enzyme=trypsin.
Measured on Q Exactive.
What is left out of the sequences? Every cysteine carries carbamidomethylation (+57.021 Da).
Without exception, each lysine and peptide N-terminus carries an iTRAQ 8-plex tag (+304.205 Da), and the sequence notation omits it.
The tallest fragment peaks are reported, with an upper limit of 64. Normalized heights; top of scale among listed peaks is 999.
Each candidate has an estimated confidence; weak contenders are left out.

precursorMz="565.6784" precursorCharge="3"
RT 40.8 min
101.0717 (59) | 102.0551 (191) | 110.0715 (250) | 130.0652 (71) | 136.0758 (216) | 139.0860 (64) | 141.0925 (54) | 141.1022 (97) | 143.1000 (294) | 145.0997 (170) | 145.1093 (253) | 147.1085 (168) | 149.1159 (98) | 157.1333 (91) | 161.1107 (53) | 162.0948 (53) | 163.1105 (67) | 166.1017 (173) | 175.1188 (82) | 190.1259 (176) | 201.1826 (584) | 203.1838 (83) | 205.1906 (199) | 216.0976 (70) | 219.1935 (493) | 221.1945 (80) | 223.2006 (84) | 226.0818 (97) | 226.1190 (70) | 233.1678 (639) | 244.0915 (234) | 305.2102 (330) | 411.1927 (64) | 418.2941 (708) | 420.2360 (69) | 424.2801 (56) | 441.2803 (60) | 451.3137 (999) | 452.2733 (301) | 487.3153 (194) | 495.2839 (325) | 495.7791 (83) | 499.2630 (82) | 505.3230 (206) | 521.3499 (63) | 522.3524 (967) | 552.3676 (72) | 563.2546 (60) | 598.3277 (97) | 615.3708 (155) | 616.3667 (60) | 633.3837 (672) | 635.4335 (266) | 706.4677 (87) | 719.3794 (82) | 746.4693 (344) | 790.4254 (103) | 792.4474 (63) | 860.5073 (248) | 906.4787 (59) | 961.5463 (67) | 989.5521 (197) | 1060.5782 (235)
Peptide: LSQLNEALAK, probability 0.99
Modifications: only the fixed ones
Elemental formula: C61[13C]14H131N19[15N]2O22
Calculated monoisotopic mass: 1694.0188 Da
Precursor error: -3.2 ppm
Protein: Glutathione S-transferase omega (A0A5A4CXX0)
Location: 118-127
Order not shown by the fragments: none
What each peak is: 451.3137: y1 | 522.3524: y2 | 635.4335: y3 | 706.4677: y4 | 418.2941: b1 | 505.3230: b2 | 633.3837: b3 | 746.4693: b4 | 860.5073: b5 | 989.5521: b6 | 1060.5782: b7 | 487.3153: b2-H2O | 615.3708: b3-H2O | 216.0976: int. SQ | 226.0818: int. NE-H2O | 244.0915: int. NE | 102.0551: imm E | 305.2102: whole tag